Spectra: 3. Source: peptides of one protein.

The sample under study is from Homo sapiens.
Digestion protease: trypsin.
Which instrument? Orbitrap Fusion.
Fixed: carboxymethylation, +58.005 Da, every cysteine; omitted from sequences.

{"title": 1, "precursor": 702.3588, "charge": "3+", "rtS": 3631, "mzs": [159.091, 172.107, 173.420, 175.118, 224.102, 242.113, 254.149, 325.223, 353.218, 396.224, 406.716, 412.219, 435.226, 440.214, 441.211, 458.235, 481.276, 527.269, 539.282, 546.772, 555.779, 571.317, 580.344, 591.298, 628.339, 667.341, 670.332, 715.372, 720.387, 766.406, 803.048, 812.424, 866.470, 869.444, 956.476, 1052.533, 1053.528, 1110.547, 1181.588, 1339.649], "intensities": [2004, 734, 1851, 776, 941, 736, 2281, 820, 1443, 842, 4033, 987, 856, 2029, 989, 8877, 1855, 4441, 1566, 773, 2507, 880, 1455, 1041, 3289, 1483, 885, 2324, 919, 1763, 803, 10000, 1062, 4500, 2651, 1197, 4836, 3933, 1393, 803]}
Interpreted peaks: y1 at 175.118 | y4 at 458.235 | y5 at 571.317 | y6 at 628.339 | y7 at 715.372 | y8 at 812.424 | y8^2 at 406.716 | y9 at 869.444 | y9^2 at 435.226 | y10 at 956.476 | y11 at 1053.528 | y11^2 at 527.269 | y12 at 1110.547 | y12^2 at 555.779 | y13 at 1181.588 | y13^2 at 591.298 | y15 at 1339.649 | y15^2 at 670.332 | b5 at 440.214 | b6 at 539.282 | b8 at 667.341 | b9 at 766.406 | b13 at 1052.533 | y4-NH3 at 441.211 | y12-H2O^2 at 546.772 | a5 at 412.219 | internal-GPS-H2O at 224.102 | internal-GPS at 242.113 | internal-PGV at 254.149 | internal-PGVV at 353.218 | internal-PGVVGA at 481.276
First choice: GEPGVVGAVGTAGPSGPSGLPGER
Conf.: very high

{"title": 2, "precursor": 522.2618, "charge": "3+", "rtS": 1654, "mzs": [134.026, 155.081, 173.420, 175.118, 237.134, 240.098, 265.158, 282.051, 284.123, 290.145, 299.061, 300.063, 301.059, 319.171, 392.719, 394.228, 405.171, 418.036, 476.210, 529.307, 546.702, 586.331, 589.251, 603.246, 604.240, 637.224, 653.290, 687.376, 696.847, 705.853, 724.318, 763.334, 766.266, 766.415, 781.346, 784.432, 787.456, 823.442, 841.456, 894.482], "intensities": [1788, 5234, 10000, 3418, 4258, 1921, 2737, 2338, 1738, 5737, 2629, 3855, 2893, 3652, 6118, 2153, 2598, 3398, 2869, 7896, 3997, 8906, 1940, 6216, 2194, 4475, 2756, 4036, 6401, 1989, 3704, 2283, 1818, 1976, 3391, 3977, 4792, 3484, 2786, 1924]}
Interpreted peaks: y1 at 175.118 | y3 at 319.171 | y5 at 529.307 | y5^2 at 265.158 | y6 at 586.331 | y7 at 687.376 | y8 at 784.432 | y8^2 at 392.719 | y9 at 841.456 | y16^2 at 705.853 | b2 at 155.081 | b8 at 653.290 | b9 at 724.318 | b10 at 781.346 | y8-H2O at 766.415 | y9-H2O at 823.442 | y10-H2O at 894.482 | y16-H2O^2 at 696.847 | b10-H2O at 763.334 | internal-PGE at 284.123
First choice: GPPGESGAAGPTGPIGSR
Conf.: very high

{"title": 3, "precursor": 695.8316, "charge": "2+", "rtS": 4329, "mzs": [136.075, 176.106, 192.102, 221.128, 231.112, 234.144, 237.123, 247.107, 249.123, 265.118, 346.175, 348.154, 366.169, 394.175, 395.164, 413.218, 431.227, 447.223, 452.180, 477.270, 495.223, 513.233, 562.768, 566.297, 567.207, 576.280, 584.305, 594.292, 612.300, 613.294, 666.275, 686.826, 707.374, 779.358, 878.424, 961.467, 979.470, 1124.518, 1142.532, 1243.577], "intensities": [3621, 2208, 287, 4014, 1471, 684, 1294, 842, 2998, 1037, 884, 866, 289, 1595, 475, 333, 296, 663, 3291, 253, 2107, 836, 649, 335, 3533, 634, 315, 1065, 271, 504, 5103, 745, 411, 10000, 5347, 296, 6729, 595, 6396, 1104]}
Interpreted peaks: y2 at 234.144 | y4 at 452.180 | y5 at 567.207 | y6 at 666.275 | y7 at 779.358 | y8 at 878.424 | y9 at 979.470 | y10 at 1142.532 | y11 at 1243.577 | b2 at 249.123 | b4 at 513.233 | b5 at 612.300 | y9-H2O at 961.467 | y10-H2O at 1124.518 | y10-H2O^2 at 562.768 | y11-H2O^2 at 613.294 | b2-H2O at 231.112 | b3-H2O at 394.175 | b4-H2O at 495.223 | b5-H2O at 594.292 | b6-H2O at 707.374 | a2 at 221.128 | a5 at 584.305 | prec-H2O^2 at 686.826 | internal-TY-CO at 237.123 | internal-TY-H2O at 247.107 | internal-TY at 265.118 | internal-YTVL at 477.270 | Imm-Y at 136.075
First choice: FTYTVLVDGCSK
Conf.: very high

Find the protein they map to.
Collagen alpha-2(I) chain (COL1A2, P08123).

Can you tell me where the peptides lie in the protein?
GPPGESGAAGPTGPIGSR (592-609), GEPGVVGAVGTAGPSGPSGLPGER (622-645), FTYTVLVDGCSK (1308-1319).

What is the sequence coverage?
Coverage 4% (54/1366 residues).